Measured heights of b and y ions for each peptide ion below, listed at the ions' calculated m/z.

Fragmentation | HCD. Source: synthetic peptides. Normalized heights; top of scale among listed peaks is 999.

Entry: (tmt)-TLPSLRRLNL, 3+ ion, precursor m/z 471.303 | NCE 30
{132.102, 143} (y1), {246.145, 48} (y2), {331.218, 190} (b1), {336.219, 24} (y5²⁺), {392.761, 48} (y6²⁺),
{444.302, 999} (b2), {449.290, 95} (b6²⁺), {484.804, 48} (y8²⁺), {515.330, 71} (y4), {527.340, 71} (b7²⁺),
{541.346, 48} (y9²⁺), {583.882, 48} (b8²⁺), {628.387, 714} (b4)

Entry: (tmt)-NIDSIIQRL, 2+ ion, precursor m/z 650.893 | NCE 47
{288.203, 80} (y2), {344.213, 490} (b1), {416.262, 130} (y3), {457.297, 190} (b2), {529.346, 110} (y4),
{572.324, 749} (b3), {659.356, 999} (b4), {729.462, 390} (y6), {772.440, 300} (b5), {844.489, 100} (y7),
{885.524, 100} (b6), {1013.583, 60} (b7)

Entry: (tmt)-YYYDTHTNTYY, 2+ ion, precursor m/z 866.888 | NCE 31
{345.145, 50} (y2), {393.234, 110} (b1), {536.750, 240} (b6²⁺), {556.297, 100} (b2), {587.274, 240} (b7²⁺),
{644.296, 160} (b8²⁺), {694.820, 160} (b9²⁺), {719.360, 80} (b3), {776.351, 20} (b10²⁺), {834.387, 999} (b4),
{899.389, 30} (y7), {935.435, 729} (b5), {1072.494, 190} (b6), {1173.541, 50} (b7)

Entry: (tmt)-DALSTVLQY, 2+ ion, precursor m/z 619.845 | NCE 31
{182.081, 100} (y1), {310.140, 110} (y2), {416.234, 40} (b2), {529.318, 100} (b3), {616.350, 100} (b4),
{717.398, 739} (b5), {816.466, 999} (b6), {929.551, 450} (b7), {1057.609, 40} (b8)